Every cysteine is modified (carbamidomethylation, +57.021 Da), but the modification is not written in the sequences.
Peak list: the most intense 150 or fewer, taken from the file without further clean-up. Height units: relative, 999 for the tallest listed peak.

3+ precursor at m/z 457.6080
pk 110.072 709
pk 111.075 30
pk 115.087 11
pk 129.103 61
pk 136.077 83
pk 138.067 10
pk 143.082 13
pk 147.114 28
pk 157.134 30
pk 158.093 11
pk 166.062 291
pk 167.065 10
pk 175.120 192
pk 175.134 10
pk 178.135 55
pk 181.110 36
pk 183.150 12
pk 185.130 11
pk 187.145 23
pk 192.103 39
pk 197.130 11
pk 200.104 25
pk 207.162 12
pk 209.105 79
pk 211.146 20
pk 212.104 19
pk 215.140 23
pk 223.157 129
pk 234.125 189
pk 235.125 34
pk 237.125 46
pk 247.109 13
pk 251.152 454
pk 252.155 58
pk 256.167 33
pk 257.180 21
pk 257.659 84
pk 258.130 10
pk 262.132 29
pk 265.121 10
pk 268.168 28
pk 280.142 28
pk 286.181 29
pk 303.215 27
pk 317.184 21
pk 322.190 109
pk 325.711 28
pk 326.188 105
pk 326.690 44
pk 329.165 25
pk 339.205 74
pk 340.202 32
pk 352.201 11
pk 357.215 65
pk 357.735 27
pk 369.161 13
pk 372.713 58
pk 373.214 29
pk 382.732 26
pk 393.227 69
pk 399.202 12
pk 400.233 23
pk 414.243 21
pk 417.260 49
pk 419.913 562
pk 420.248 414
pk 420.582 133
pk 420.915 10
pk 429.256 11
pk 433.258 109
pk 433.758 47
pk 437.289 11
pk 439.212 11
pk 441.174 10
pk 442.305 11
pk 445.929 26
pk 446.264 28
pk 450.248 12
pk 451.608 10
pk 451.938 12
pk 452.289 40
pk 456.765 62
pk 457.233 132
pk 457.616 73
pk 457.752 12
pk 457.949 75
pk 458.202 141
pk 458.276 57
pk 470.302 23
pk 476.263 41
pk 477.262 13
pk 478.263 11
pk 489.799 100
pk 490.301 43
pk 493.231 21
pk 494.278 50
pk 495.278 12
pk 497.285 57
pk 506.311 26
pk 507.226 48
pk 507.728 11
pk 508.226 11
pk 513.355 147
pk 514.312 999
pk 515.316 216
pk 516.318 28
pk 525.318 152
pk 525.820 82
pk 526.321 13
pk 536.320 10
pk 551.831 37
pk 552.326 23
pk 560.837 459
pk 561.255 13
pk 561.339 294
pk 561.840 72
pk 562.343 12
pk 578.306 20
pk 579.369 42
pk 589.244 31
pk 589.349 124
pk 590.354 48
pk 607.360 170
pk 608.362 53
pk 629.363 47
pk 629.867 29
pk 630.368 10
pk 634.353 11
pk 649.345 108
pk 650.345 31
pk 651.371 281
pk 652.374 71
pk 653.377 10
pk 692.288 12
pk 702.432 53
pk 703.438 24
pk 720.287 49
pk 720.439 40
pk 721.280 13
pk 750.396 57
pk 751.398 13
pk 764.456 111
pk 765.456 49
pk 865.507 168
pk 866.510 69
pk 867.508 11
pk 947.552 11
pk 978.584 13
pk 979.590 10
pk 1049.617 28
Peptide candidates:
1) IHAAITLHPNKR - secure
Modified residues: none
Elemental formula: C61H103N21O15
Calculated mass: 1369.7943 Da
Source protein: Chondroitin sulfate synthase 3 (CHSY3, Q70JA7)
Protein positions: 387-398
Organism: Homo sapiens
Measured neutral mass: 1369.802 Da
Residues whose order the peaks leave open: none
Matched peaks: 110.07 imm. H, 111.08 imm. H+i, 115.09 int. AA-CO, 143.08 int. AA, 157.13 int. AI-CO, 158.09 y1-NH3, 175.12 y1, 181.11 int. HA-CO, 185.13 int. AI, 187.15 int. IT-CO, 197.13 int. IT-H2O, 209.11 int. HA, 212.10 int. PN, 215.14 int. IT, 223.16 a2, 251.15 b2, 252.16 b2+i, 256.17 int. AAI, 257.66 y4²⁺, 280.14 int. HAA, 303.22 y2, 322.19 b3, 326.19 y5²⁺, 326.69 y5²⁺+i, 340.20 int. PNK, 352.20 int. TLH, 357.22 int. AAIT, 382.73 y6²⁺, 393.23 b4, 400.23 y3-NH3, 417.26 y3, 419.91 y11³⁺, 420.25 y11³⁺+i, 420.58 y11³⁺+2i, 420.92 y11³⁺+3i, 429.26 b8²⁺, 433.26 y7²⁺, 433.76 y7²⁺+i, 451.61 precursor-H2O³⁺, 477.26 int. HPNK, 489.80 y8²⁺, 490.30 y8²⁺+i, 497.29 y4-NH3, 506.31 b5, 514.31 y4, 515.32 y4+i, 516.32 y4+2i, 525.32 y9²⁺, 525.82 y9²⁺+i, 526.32 y9²⁺+2i, 551.83 y10-H2O²⁺, 552.33 y10-NH3²⁺, 560.84 y10²⁺, 561.34 y10²⁺+i, 561.84 y10²⁺+2i, 562.34 y10²⁺+3i, 579.37 a6, 589.35 b6-H2O, 590.35 b6-H2O+i, 607.36 b6, 608.36 b6+i, 629.36 y11²⁺, 629.87 y11²⁺+i, 630.37 y11²⁺+2i, 651.37 y5, 652.37 y5+i, 653.38 y5+2i, 702.43 b7-H2O, 703.44 b7-H2O+i, 720.44 b7, 764.46 y6, 765.46 y6+i, 865.51 y7, 866.51 y7+i, 867.51 y7+2i, 978.58 y8, 979.59 y8+i

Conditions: Sample from Homo sapiens. Digestion: trypsin. Ions fragmented via HCD.